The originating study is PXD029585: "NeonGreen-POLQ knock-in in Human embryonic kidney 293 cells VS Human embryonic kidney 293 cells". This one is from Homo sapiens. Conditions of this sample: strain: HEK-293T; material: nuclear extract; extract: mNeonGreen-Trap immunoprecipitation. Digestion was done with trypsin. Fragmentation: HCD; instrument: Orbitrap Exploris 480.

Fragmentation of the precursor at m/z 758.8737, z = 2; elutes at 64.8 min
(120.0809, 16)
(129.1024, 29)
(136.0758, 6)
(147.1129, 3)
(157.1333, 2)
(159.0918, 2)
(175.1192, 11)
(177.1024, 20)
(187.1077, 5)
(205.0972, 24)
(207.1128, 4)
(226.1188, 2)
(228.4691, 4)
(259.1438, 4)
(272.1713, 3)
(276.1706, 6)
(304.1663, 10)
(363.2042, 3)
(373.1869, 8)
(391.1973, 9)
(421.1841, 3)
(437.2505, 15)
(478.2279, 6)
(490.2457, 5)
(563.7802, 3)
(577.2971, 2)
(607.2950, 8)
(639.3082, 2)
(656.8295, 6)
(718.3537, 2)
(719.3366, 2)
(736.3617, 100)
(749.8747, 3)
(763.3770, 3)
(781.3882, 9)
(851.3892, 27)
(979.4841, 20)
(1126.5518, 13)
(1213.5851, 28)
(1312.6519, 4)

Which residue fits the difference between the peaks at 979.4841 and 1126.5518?
The gap comes to 147.0677. The residue that fits is phenylalanine (F), residue mass 147.0684.

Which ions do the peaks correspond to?
736.3617 y6+; 1213.5851 y10+; 851.3892 y7+; 205.0972 b2+; 177.1024 a2+; 979.4841 y8+; 120.0809 F immonium; 437.2505 y3+; 1126.5518 y9+; 175.1192 y1+; 304.1663 b3+; 781.3882 b7+; 391.1973 b4+; 607.2950 y10++; 373.1869 b4-H2O+; 136.0758 Y immonium; 656.8295 y11++; 276.1706 a3+; 478.2279 SFKD internal; 490.2457 y8++; 187.1077 VS internal; 1312.6519 y11+; 763.3770 b7-H2O+; 563.7802 y9++; 749.8747 precursor-H2O++; 363.2042 a4+; 719.3366 y6-NH3+; 639.3082 y5+; 718.3537 y6-H2O+

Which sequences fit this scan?
* GFVSFKDPSDYVR, 0.99

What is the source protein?
RNA-binding protein 42 (RBM42, Q9BTD8), residues 425 to 437.

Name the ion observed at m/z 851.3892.
The peak at m/z 851.3892 is y7+: the last 7 residues (DPSDYVR), charge 1+.

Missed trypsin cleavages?
The sequence shows 1: after K6.

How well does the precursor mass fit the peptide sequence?
The expected m/z is 758.8752, making the error -1.9 ppm.